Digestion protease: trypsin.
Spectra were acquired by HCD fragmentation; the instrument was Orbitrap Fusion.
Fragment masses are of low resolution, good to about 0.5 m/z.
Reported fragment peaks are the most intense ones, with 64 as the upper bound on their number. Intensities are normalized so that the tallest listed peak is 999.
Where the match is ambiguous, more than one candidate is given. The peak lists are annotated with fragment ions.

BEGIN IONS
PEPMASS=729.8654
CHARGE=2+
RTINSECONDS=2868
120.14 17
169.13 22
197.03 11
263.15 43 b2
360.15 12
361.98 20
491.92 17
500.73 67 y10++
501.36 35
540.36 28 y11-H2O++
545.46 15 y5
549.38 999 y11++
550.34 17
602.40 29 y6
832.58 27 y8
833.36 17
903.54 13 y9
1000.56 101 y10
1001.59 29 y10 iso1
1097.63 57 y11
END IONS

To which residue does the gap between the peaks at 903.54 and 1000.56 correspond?
Between the peaks lies a gap of 97.02, matching proline (P), for which the residue mass is 97.05.

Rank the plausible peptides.
FDVPPATEGPTTAR (confidence 99%)

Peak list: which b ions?
b2.

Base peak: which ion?
m/z: 549.38 | Ion: y11++ | Description: the last 11 residues (PPATEGPTTAR), charge 2+

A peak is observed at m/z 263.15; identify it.
For m/z 263.15, the assignment is b2: the first 2 residues (FD), charge 1+.

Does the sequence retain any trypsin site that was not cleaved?
None were missed.